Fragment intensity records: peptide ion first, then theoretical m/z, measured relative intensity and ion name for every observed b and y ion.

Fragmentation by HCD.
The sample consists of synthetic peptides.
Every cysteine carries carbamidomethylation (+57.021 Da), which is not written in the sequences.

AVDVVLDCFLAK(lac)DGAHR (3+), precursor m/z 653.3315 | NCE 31
(171.113, 83) = b2+,
(175.119, 32) = y1+,
(220.622, 1) = y4++,
(286.140, 100) = b3+,
(312.178, 19) = y2+,
(383.215, 8) = y3+,
(385.208, 31) = b4+,
(413.712, 3) = y7++,
(440.236, 38) = y4+,
(470.254, 6) = y8++,
(484.277, 5) = b5+,
(543.788, 2) = y9++,
(555.263, 40) = y5+,
(597.361, 1) = b6+,
(712.388, 4) = b7+,
(755.379, 45) = y6+,
(787.393, 1) = y13++,
(788.390, 1) = b14++,
(823.908, 1) = b15++,
(826.417, 85) = y7+,
(836.927, 1) = y14++,
(872.418, 3) = b8+,
(939.501, 46) = y8+,
(1019.487, 1) = b9+,
(1086.569, 23) = y9+

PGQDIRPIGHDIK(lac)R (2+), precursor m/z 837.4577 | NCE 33
(175.119, 39) = y1+,
(283.140, 4) = b3+,
(375.235, 4) = y2+,
(398.167, 7) = b4+,
(488.319, 37) = y3+,
(504.285, 4) = y8++,
(582.336, 6) = y9++,
(593.802, 14) = b11++,
(603.346, 3) = y4+,
(638.878, 100) = y10++,
(667.352, 11) = b6+,
(696.391, 4) = y11++,
(740.405, 5) = y5+,
(797.426, 4) = y6+,
(877.489, 5) = b8+,
(1007.563, 32) = y8+,
(1186.596, 37) = b11+,
(1499.797, 8) = b13+

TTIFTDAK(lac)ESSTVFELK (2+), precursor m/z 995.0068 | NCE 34
(147.113, 56) = y1+,
(203.103, 94) = b2+,
(260.197, 72) = y2+,
(316.187, 38) = b3+,
(389.239, 31) = y3+,
(463.255, 13) = b4+,
(536.308, 100) = y4+,
(635.376, 38) = y5+,
(736.424, 25) = y6+,
(823.456, 46) = y7+,
(910.488, 86) = y8+,
(1039.531, 100) = y9+,
(1239.647, 62) = y10+,
(1310.684, 47) = y11+,
(1425.711, 41) = y12+,
(1526.758, 57) = y13+,
(1673.827, 26) = y14+

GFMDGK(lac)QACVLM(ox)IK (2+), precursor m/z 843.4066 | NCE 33
(147.113, 68) = y1+,
(205.097, 99) = b2+,
(260.197, 60) = y2+,
(336.138, 16) = b3+,
(407.232, 100) = y3+,
(451.165, 15) = b4+,
(520.316, 87) = y4+,
(618.328, 6) = y10++,
(619.385, 32) = y5+,
(708.302, 9) = b6+,
(1235.649, 14) = y10+,
(1279.581, 49) = b11+,
(1539.700, 7) = b13+

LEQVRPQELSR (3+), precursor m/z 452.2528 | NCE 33
(175.119, 30) = y1+,
(243.134, 12) = b2+,
(262.151, 5) = y2+,
(365.198, 8) = y6++,
(371.193, 2) = b3+,
(375.235, 13) = y3+,
(426.240, 3) = b7++,
(443.249, 4) = y7++,
(492.783, 28) = y8++,
(504.278, 5) = y4+,
(556.812, 100) = y9++,
(621.333, 87) = y10++,
(723.415, 3) = b6+,
(729.389, 37) = y6+,
(851.473, 2) = b7+,
(980.516, 2) = b8+

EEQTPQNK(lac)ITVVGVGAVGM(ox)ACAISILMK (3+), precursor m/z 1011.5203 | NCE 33
(147.113, 100) = y1+,
(259.092, 24) = b2+,
(278.153, 64) = y2+,
(387.151, 31) = b3+,
(391.237, 55) = y3+,
(488.199, 59) = b4+,
(504.321, 37) = y4+,
(591.353, 100) = y5+,
(621.304, 13) = b10++,
(690.856, 22) = y13++,
(704.438, 22) = y6+,
(775.475, 16) = y7+,
(1027.469, 27) = b8+,
(1140.553, 21) = b9+,
(1165.062, 13) = b22++,
(1340.669, 23) = b11+,
(1439.738, 21) = b12+

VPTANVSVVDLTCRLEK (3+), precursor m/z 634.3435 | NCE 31
(147.113, 44) = y1+,
(195.123, 2) = y3++,
(197.128, 36) = b2+,
(276.155, 3) = y2+,
(298.176, 7) = b3+,
(369.213, 2) = b4+,
(389.239, 8) = y3+,
(403.713, 14) = y6++,
(460.255, 14) = y7++,
(483.256, 16) = b5+,
(517.769, 4) = y8++,
(545.341, 8) = y4+,
(567.303, 3) = y9++,
(582.325, 3) = b6+,
(616.837, 2) = y10++,
(660.353, 40) = y11++,
(669.357, 13) = b7+,
(705.371, 3) = y5+,
(709.887, 24) = y12++,
(756.896, 3) = b14++,
(766.909, 49) = y13++,
(768.425, 17) = b8+,
(802.427, 31) = y14++,
(806.419, 37) = y6+,
(852.951, 100) = y15++,
(867.493, 3) = b9+,
(901.477, 27) = y16++,
(919.503, 25) = y7+,
(982.520, 7) = b10+,
(1034.530, 39) = y8+,
(1133.598, 34) = y9+,
(1232.667, 2) = y10+,
(1319.699, 15) = y11+,
(1418.767, 2) = y12+

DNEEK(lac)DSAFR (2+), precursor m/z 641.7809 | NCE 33
(175.119, 100) = y1+,
(230.077, 71) = b2+,
(298.145, 6) = y5++,
(322.187, 23) = y2+,
(359.120, 22) = b3+,
(393.224, 20) = y3+,
(398.203, 11) = y6++,
(480.257, 70) = y4+,
(595.283, 92) = y5+,
(795.400, 50) = y6+,
(924.442, 26) = y7+,
(1053.485, 14) = y8+

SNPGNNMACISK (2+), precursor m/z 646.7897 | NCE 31
(147.113, 100) = y1+,
(202.082, 41) = b2+,
(234.145, 68) = y2+,
(299.135, 21) = b3+,
(412.194, 5) = y7++,
(507.260, 22) = y4+,
(546.252, 93) = y10++,
(578.297, 39) = y5+,
(709.337, 23) = y6+,
(715.283, 8) = b7+,
(786.320, 8) = b8+,
(823.380, 27) = y7+,
(937.423, 20) = y8+,
(994.444, 27) = y9+,
(1091.497, 31) = y10+

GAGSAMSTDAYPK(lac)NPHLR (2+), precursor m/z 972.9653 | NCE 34
(129.066, 3) = b2+,
(175.119, 56) = y1+,
(186.087, 3) = b3+,
(273.119, 3) = b4+,
(288.203, 5) = y2+,
(344.156, 6) = b5+,
(475.197, 3) = b6+,
(522.315, 35) = y4+,
(636.358, 12) = y5+,
(836.474, 5) = y6+,
(933.526, 100) = y7+,
(1096.590, 28) = y8+,
(1167.627, 35) = y9+,
(1282.654, 25) = y10+,
(1383.702, 22) = y11+,
(1470.734, 44) = y12+,
(1601.774, 12) = y13+,
(1672.811, 5) = y14+